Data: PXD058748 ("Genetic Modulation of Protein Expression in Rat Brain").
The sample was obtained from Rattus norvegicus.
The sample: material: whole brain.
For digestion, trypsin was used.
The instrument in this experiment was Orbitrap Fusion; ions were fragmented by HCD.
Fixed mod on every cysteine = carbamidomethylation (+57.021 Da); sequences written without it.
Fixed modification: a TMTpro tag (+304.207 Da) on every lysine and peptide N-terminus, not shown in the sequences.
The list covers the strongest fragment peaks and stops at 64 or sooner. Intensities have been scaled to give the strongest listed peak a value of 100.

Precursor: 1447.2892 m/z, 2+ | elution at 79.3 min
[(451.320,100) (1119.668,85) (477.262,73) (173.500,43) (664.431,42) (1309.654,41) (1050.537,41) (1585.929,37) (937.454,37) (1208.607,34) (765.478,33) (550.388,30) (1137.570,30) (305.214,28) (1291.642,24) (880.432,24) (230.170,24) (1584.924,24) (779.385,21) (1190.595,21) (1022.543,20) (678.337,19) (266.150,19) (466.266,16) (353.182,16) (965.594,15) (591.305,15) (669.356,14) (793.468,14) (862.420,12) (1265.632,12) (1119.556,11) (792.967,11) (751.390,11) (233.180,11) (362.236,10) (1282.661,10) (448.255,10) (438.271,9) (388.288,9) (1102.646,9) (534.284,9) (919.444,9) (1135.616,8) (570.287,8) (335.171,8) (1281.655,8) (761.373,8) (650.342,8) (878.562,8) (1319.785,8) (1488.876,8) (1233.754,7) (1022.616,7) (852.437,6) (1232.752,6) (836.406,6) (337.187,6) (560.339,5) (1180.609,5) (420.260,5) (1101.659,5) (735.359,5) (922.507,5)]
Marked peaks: 266.150 is int. PPA | 305.214 is whole tag | 353.182 is int. PPAS | 362.236 is b1 | 451.320 is y1 | 466.266 is int. PPASL | 477.262 is b2 | 534.284 is b3 | 550.388 is y2 | 570.287 is int. PGSLTN | 591.305 is b4 | 650.342 is a5 | 664.431 is y3 | 678.337 is b5 | 751.390 is a6 | 761.373 is b6-H2O | 765.478 is y4 | 779.385 is b6 | 792.967 is y13²⁺ | 793.468 is y13²⁺ M+1 | 852.437 is a7 | 862.420 is b7-H2O | 878.562 is y5 | 880.432 is b7 | 919.444 is b8-H2O | 937.454 is b8 | 965.594 is y6 | 1022.543 is a9 | 1022.616 is y7 | 1050.537 is b9 | 1101.659 is y8-H2O | 1102.646 is y8-NH3 | 1119.556 is b10-H2O | 1119.668 is y8 | 1137.570 is b10 | 1180.609 is a11 | 1190.595 is b11-H2O | 1208.607 is b11 | 1232.752 is y9 | 1233.754 is y9 M+1 | 1281.655 is a12 | 1282.661 is a12 M+1 | 1291.642 is b12-H2O | 1309.654 is b12 | 1319.785 is y10 | 1584.924 is y13 | 1585.929 is y13 M+1
Call: GDGGSTTGLSATPPASLPGSLTNVK
Estimated confidence: very high, 99%
Chemical formula: C112[13C]14H211N29[15N]4O43
Theoretical neutral mass: 2892.5690 Da
Precursor mass error: -1.8 ppm
Intensity explained: 85%
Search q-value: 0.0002
Protein match: non-specific serine/threonine protein kinase (Braf, A0A8I6AFV6)
Protein positions: 417-441
Species: Rattus norvegicus
Observed mass: 2892.564 Da
Residues the ladder does not order: P13-A15